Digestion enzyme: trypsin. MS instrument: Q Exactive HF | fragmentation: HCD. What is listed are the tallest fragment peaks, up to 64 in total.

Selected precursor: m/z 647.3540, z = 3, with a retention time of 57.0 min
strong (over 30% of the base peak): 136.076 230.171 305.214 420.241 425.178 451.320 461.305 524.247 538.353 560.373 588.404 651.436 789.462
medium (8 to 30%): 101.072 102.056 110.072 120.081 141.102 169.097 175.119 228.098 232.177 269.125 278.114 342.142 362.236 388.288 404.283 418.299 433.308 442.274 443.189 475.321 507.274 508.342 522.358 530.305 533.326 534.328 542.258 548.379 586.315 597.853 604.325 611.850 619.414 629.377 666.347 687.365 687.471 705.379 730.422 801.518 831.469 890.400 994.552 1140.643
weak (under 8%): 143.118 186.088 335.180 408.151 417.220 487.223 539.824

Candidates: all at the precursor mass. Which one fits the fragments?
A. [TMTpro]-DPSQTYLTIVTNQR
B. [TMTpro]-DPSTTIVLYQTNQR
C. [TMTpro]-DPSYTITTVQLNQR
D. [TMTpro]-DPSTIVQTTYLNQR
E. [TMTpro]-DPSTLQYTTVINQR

(E)

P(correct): 99%
Annotation: imm(Q) = 101.072; imm(Y) = 136.076; y1 = 175.119; intact tag = 305.214; y3 = 417.220; b1 = 420.241; y4 = 530.305; b3-H2O = 586.315; b3 = 604.325; y5 = 629.377; b4-H2O = 687.365; b4 = 705.379; y6 = 730.422; y7 = 831.469